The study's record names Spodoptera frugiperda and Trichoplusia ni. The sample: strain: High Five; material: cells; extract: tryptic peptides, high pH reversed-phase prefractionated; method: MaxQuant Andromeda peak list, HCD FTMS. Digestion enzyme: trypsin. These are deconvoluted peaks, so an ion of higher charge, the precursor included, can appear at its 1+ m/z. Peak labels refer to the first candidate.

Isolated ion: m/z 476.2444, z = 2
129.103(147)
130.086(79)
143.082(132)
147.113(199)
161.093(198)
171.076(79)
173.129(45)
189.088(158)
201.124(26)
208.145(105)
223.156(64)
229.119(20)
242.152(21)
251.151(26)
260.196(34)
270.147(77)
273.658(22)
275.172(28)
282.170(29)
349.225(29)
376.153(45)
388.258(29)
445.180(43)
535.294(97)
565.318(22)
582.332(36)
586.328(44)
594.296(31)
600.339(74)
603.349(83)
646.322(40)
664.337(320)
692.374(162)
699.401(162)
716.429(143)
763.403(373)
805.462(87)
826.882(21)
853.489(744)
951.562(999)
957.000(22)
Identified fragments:
- 147.113: y1 +K
- 275.172: y2 +Q
- 388.258: y3 +L
- 535.294: y4 +M[Oxidation]
- 664.337: y5 +E
- 763.403: y6 +V
- 189.088: b2 +ST
- 129.103: y1-H2O
- 130.086: y1-NH3
- 600.339: y5-CH4SO
- 646.322: y5-H2O
- 171.076: b2-H2O
- 270.147: b3-H2O
- 161.093: a2
- 376.153: internal VEM[Oxidation]
Putative peptide: STVEM[Oxidation]LQK
P(correct): 0.99
Modified residues: oxidation on M5 | Molecular formula: C39H70N10O15S | Calculated monoisotopic mass: 950.4743 Da | Mass error: -0.0 ppm | Matched intensity: 38% | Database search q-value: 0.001 | Neutral mass: 950.474 Da | Residues the ladder does not order: S1-T2